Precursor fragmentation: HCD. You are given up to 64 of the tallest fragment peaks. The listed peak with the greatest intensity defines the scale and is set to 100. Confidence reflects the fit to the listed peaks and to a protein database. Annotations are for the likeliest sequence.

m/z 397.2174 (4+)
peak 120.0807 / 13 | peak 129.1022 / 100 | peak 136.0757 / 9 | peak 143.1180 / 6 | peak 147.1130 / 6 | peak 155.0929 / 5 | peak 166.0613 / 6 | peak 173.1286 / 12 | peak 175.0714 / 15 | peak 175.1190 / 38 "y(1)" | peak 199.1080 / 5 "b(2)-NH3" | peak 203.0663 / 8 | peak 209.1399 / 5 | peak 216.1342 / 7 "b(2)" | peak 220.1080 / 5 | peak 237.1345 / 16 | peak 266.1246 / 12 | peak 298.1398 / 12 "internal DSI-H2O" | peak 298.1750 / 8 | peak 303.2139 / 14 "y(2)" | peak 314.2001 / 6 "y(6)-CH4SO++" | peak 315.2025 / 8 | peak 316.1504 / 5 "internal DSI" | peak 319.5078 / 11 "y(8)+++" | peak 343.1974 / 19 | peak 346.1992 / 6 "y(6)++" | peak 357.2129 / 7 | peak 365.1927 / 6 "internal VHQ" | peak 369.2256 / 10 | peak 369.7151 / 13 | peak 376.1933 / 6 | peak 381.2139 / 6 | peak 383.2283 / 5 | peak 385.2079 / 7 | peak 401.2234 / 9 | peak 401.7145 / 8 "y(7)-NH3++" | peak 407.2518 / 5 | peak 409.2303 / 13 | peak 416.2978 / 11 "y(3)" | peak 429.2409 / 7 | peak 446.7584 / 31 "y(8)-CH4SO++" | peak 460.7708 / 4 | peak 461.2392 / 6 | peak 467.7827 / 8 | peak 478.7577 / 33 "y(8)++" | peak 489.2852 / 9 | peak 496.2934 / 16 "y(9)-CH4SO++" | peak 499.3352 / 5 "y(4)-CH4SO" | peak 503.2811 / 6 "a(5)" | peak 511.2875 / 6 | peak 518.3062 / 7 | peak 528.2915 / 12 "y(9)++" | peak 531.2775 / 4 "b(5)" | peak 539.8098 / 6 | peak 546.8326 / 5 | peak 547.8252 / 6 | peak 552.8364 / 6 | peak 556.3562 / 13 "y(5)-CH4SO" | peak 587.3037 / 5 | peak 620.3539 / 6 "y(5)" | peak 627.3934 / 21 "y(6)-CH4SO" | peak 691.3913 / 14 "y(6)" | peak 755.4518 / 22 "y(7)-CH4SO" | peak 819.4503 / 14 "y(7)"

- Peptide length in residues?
  It contains 14 residues.

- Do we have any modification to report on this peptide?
  Yes. Reportable: oxidation on M11.

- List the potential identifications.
  * SKDSIVHQAGM(ox)LKR	99%